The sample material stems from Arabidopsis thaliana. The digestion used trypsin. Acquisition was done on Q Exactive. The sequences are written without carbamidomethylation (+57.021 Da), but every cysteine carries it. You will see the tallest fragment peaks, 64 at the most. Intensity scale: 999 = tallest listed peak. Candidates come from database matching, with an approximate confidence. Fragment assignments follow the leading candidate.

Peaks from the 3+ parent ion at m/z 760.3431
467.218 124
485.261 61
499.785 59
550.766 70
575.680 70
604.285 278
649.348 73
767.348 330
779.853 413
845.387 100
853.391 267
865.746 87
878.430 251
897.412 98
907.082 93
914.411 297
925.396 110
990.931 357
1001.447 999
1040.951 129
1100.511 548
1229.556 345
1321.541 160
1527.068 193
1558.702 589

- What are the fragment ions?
  467.22 -> y3 +EYR | 604.29 -> y4 +H | 767.35 -> y5 +Y | 914.41 -> y6 +F | 1001.45 -> y7 +S | 1100.51 -> y8 +V | 550.77 -> y8 2+ | 1229.56 -> y9 +E | 1558.70 -> y13 | 779.85 -> y13 2+ | 853.39 -> y14 2+ +F

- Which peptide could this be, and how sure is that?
  VTVNCFGGSQEVSFYHEYR (99%)